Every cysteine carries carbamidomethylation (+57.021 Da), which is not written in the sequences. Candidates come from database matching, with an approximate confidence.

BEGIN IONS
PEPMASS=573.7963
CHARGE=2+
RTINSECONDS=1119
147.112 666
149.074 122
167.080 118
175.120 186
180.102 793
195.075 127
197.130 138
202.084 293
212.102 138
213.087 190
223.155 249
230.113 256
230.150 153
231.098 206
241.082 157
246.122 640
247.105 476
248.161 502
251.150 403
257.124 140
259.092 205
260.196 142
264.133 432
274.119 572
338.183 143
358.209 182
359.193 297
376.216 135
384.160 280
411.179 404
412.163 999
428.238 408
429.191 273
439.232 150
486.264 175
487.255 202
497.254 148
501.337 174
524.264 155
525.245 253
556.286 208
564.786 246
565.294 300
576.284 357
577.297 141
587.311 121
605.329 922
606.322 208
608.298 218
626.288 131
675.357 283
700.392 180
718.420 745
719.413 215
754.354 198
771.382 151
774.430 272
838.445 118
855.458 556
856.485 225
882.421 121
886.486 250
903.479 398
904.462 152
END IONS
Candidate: QYHLTQQTK [0.99]
Modifications: none; Chemical formula: C50H79N15O16; Monoisotopic mass: 1145.5829 Da; Error: -4.2 ppm; Bonds covered: 6 of 8; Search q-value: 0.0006; Species: Homo sapiens; Precursor neutral mass: 1145.578 Da; Peptide ends: one end was not made by the enzyme
Peak annotations:
- 147.112: y(1)
- 212.102: int. TQ-H2O
- 223.155: int. HL-CO
- 230.113: int. TQ
- 230.150: y(2)-H2O
- 248.161: y(2)
- 251.150: int. HL
- 257.124: int. QQ
- 264.133: a(2)
- 274.119: b(2)-H2O
- 358.209: y(3)-H2O
- 359.193: y(3)-NH3
- 376.216: y(3)
- 411.179: b(3)-H2O
- 412.163: b(3)-NH3
- 428.238: y(7)++
- 429.191: b(3)
- 486.264: y(4)-H2O
- 487.255: y(4)-NH3
- 524.264: b(4)-H2O
- 525.245: b(4)-NH3
- 564.786: p-H2O++
- 565.294: p-NH3++
- 587.311: y(5)-H2O
- 605.329: y(5)
- 626.288: b(5)-NH3
- 700.392: y(6)-H2O
- 718.420: y(6)
- 754.354: b(6)-NH3
- 771.382: b(6)
- 838.445: y(7)-NH3
- 855.458: y(7)
- 882.421: b(7)-NH3

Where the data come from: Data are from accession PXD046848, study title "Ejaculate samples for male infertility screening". In terms of species, the sample is from Homo sapiens. The sample: material: spermatozoa; clinical group: healthy normozoospermic fertile. Cleavage enzyme: trypsin. Instrument used: Q Exactive HF.